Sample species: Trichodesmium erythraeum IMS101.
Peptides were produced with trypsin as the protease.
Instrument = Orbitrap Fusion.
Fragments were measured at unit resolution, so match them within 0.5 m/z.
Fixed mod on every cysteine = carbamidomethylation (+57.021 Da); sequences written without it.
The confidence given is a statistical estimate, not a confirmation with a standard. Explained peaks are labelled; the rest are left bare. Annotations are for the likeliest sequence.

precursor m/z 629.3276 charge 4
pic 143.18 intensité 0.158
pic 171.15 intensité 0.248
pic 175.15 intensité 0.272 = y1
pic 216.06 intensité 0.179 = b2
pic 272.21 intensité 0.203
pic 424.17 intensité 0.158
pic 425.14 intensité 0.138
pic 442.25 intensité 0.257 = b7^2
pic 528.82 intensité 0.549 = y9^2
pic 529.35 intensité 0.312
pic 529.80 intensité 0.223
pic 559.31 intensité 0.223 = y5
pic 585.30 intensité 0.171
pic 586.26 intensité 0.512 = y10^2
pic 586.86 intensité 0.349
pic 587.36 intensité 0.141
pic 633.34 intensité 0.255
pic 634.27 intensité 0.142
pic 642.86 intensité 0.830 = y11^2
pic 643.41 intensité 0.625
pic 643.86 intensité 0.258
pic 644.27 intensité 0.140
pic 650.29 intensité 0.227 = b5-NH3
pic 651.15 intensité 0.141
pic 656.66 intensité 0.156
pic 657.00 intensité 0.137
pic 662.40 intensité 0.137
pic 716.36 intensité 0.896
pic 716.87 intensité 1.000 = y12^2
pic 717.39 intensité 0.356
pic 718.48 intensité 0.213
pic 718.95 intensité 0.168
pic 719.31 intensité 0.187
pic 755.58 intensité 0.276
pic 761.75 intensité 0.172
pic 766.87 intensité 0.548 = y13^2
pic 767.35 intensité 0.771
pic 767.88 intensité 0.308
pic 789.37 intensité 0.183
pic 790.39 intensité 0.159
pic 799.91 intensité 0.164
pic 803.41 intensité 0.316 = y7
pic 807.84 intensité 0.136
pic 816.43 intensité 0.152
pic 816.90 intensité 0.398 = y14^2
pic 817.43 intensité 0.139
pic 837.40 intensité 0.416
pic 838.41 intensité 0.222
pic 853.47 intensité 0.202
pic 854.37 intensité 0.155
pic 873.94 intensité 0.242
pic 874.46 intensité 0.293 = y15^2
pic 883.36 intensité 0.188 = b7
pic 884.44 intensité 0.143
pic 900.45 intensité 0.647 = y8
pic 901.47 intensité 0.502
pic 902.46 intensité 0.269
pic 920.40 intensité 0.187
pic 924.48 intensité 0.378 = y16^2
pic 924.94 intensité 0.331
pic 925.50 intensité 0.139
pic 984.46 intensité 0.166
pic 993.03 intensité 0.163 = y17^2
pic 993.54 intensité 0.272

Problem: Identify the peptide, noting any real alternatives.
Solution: TNQWHTDVTFIDRPPFASILR - 99%

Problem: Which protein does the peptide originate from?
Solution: Taurine dioxygenase (Tery_3110, Q10ZT1), residues 111 to 131.

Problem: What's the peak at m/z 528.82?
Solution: The peak at m/z 528.82 is y9^2: the last 9 residues (RPPFASILR), charge 2+.

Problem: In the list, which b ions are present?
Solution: b2 and b7.

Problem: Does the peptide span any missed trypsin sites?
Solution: No.